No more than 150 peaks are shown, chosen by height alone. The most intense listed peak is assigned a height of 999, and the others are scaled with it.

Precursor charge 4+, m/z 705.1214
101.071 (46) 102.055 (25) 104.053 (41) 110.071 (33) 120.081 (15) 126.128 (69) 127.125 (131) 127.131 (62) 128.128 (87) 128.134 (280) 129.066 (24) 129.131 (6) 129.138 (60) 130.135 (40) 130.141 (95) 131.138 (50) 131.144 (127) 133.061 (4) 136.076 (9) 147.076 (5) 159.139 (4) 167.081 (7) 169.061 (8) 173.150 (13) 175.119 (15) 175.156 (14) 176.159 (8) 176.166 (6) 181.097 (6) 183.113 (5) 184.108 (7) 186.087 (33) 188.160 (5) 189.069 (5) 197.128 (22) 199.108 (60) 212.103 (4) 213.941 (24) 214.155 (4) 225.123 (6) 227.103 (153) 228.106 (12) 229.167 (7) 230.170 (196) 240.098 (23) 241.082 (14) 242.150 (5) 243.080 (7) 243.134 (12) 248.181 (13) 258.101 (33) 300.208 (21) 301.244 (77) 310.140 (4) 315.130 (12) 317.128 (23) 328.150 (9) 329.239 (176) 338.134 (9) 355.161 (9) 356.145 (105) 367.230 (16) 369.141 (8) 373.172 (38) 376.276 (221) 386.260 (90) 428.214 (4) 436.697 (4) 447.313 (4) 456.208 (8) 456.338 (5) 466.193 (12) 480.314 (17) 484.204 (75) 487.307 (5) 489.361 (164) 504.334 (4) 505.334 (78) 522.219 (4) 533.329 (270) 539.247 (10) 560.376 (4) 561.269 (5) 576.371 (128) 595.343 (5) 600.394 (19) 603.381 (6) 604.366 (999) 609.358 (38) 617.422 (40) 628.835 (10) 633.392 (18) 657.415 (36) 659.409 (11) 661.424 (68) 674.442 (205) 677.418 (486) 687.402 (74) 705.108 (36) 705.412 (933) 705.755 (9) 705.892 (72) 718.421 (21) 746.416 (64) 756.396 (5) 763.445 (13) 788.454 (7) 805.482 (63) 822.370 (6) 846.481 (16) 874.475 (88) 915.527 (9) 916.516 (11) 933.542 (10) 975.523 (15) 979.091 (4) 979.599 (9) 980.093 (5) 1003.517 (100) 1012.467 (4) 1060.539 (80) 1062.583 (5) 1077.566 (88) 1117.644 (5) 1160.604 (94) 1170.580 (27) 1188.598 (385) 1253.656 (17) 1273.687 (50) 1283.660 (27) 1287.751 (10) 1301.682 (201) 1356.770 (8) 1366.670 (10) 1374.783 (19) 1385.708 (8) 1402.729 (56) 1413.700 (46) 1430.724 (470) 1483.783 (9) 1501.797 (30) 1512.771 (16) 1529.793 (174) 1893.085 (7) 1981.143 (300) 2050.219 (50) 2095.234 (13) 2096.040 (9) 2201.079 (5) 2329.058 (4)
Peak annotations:
Q immonium: 101.071
E immonium: 102.055
M immonium: 104.053
H immonium: 110.071
reporter: 126.128
reporter: 127.125
reporter: 127.131
reporter: 128.128
reporter: 128.134
reporter: 129.131
reporter: 129.138
reporter: 130.135
reporter: 130.141
reporter: 131.138
reporter: 131.144
cleaved tag: 230.170
internal QEG: 315.130
internal QMG: 317.128
internal PEE-H2O: 338.134
internal PEE: 356.145
b1+: 367.230
y1+: 376.276
internal EGQL: 428.214
b2+: 480.314
internal PEEQ: 484.204
y2+: 489.361
y3-NH3+: 600.394
b3+: 609.358
y3+: 617.422
y4-NH3+: 657.415
y4+: 674.442
a4+: 718.421
b4+: 746.416
b11-H2O++: 756.396
y5-NH3+: 788.454
y5+: 805.482
a5+: 846.481
b5+: 874.475
y6-NH3+: 916.516
y6+: 933.542
a6+: 975.523
b6+: 1003.517
b7+: 1060.539
y7+: 1062.583
a8+: 1160.604
b8-H2O+: 1170.580
b8+: 1188.598
a9+: 1273.687
b9-H2O+: 1283.660
b9+: 1301.682
a10+: 1402.729
b10-NH3+: 1413.700
b10+: 1430.724
a11+: 1501.797
b11-NH3+: 1512.771
b11+: 1529.793
Candidate: (tmt)-HLEHQEGQLEVPEEQMGQLK(tmt), secure, 99%
Modifications: a TMT 6/10/11-plex tag on the N-terminus and a TMT 6/10/11-plex tag on K20 | Molecular formula: C116[13C]8H199N31[15N]2O39S | Backbone bonds with an ion: 18 of 19 | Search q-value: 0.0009 | Protein match: Involucrin (IVL, P07476) | Residues: 265-284 | Organism: Homo sapiens | Observed mass: 2816.456 Da

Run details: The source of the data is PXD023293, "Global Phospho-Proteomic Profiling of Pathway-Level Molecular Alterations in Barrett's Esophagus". Derived from Homo sapiens. Recorded for this sample: material: esophageal biopsy; multiplexed: Barrett's esophagus, paired adjacent normal and non-Barrett's control biopsies. Protease for the digest: trypsin. The instrument was Q Exactive HF-X. Fragment m/z values are singly charged equivalents where a charge could be assigned, and as recorded otherwise.